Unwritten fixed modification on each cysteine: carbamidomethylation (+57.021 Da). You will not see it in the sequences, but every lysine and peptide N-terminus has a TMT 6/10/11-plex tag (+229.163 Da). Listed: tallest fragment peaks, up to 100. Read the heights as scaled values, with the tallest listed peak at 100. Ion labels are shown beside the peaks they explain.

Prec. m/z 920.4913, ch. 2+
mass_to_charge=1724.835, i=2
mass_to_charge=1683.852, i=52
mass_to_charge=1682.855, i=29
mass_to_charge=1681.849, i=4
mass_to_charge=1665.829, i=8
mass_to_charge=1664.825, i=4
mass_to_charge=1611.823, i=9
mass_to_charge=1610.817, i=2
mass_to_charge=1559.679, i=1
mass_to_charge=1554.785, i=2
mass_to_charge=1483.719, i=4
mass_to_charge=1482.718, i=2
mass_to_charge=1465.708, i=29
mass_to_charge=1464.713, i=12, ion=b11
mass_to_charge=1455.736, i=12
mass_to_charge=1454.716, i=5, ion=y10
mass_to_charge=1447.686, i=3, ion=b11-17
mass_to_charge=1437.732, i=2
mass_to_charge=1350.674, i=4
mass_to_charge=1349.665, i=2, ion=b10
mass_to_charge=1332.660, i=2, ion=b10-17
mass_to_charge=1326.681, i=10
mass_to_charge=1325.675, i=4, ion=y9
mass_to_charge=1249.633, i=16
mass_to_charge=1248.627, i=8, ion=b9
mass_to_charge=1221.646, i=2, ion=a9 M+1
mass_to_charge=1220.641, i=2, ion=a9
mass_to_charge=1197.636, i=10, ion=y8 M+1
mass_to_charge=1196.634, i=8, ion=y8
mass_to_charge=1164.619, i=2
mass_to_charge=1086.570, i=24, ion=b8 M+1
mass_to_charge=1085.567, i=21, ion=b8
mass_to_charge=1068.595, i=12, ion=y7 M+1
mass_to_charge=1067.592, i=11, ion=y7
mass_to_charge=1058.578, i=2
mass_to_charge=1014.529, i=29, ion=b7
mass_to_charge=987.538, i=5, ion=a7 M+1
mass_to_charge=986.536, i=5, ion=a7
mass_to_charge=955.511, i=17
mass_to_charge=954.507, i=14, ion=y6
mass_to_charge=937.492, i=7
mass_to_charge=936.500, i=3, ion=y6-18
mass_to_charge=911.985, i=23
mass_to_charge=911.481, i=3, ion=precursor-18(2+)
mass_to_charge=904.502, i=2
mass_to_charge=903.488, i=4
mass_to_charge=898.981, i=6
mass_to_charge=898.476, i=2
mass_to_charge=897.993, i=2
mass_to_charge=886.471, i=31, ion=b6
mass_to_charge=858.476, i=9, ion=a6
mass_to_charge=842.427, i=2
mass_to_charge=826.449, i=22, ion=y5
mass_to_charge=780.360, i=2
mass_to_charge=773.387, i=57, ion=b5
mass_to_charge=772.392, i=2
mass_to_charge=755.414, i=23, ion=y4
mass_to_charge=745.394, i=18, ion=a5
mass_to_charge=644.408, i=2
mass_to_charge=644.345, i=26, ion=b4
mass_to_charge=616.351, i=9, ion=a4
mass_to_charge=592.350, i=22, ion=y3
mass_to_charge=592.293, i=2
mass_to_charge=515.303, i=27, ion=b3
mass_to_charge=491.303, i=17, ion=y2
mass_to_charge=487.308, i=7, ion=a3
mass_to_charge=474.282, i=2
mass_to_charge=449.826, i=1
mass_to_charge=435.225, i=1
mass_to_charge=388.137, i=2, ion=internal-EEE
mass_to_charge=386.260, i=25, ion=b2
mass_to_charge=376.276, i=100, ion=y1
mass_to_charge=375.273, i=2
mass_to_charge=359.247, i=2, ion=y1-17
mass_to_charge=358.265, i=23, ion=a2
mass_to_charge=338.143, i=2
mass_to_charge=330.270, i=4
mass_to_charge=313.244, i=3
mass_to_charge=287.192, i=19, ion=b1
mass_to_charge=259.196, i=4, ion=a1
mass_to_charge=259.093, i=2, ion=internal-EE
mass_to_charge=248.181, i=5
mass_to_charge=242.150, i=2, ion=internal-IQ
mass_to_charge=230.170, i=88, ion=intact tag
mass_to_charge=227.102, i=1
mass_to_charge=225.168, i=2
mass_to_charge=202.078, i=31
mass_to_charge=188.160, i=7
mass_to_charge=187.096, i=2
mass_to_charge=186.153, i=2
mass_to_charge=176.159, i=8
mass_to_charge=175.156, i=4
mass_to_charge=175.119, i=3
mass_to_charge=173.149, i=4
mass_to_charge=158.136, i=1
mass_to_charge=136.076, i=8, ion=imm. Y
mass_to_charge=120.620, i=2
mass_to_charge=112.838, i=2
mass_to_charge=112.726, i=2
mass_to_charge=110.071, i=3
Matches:
1) GVEEEIQAYTDK, probability 99%
Mods: only the fixed ones | Molecular formula: C75[13C]8H132N16[15N]2O28 | Monoisotopic mass: 1838.9668 Da | Error: +0.7 ppm | Share of listed intensity explained: 67% | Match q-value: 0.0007 | Measured neutral mass: 1838.968 Da

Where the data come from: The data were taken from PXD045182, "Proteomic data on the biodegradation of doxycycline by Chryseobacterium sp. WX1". The biological source of the sample is Chryseobacterium sp. P567. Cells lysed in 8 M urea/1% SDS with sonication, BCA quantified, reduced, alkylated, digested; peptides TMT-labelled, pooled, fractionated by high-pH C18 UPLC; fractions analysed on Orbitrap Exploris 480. Experimental condition: strain: WX1; material: cells; time: 24 h; medium: doxycycline degradation medium. Protease used: trypsin. Tandem mass spectra were obtained on Orbitrap Exploris 480 by means of HCD fragmentation.